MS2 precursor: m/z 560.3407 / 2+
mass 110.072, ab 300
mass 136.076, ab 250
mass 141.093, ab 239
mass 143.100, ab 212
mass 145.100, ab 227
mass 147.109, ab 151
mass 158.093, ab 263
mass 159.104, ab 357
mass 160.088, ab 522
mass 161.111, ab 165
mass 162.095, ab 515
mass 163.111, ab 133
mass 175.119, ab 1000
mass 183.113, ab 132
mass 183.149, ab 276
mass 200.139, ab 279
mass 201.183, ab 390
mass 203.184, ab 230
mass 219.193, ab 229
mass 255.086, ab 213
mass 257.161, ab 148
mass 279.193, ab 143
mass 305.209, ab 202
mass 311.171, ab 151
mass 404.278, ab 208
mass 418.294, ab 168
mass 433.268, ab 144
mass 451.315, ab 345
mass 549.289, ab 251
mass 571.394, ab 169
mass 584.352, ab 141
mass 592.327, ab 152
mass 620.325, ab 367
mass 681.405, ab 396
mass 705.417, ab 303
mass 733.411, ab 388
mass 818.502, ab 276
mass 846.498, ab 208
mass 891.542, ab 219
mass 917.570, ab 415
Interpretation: [iTRAQ8plex]-QQTALVR 0.65
Ion assignments:
158.093 y1-NH3+
175.119 y1+
257.161 y2-NH3+
433.268 b1+
705.417 a4+
733.411 b4+
818.502 a5+
846.498 b5+

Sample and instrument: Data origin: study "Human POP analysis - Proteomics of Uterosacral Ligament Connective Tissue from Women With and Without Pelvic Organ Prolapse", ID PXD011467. organism=Homo sapiens. Conditions of this sample: material: uterosacral ligament connective tissue. Proteins were proteolysed with trypsin. Instrument of acquisition: Q Exactive.